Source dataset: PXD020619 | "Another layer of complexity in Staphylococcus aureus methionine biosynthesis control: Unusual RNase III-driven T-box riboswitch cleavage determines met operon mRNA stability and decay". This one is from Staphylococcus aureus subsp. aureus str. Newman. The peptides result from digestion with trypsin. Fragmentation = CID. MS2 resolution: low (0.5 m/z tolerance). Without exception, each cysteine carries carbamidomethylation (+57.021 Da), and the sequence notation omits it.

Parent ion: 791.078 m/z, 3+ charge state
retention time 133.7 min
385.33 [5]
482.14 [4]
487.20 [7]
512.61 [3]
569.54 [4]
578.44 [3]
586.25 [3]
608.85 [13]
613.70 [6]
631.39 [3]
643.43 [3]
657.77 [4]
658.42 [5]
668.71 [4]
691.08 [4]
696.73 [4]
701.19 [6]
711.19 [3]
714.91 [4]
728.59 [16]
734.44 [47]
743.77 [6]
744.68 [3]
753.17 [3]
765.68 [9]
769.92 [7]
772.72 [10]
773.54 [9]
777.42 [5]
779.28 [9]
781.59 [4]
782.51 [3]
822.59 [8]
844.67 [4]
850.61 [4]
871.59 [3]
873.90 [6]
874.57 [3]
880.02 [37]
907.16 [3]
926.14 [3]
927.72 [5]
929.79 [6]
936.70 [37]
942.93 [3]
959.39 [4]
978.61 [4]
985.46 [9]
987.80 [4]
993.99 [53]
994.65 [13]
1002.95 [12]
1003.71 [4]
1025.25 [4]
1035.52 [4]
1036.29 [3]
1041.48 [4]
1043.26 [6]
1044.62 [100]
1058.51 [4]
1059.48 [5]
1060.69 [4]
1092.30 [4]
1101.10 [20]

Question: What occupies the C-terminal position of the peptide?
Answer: R, that is, arginine.

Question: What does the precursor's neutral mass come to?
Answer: In daltons, 2370.212, from (m/z − 1.00728) × 3.

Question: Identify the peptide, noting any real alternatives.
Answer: GIITDLDNTLVGWDVKEPTER
Conf.: 0.99
Alternatives: -

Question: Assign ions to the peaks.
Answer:
631.39  y5
608.85  y10++
658.42  y11++
714.91  y12++
765.68  y13++
822.59  y14++
880.02  y15++
936.70  y16++
993.99  y17++
1044.62  y18++
1101.10  y19++
734.44  y19+++
385.33  b4
728.59  b7 or y19-H2O+++
985.46  y17-NH3++ or y17-H2O++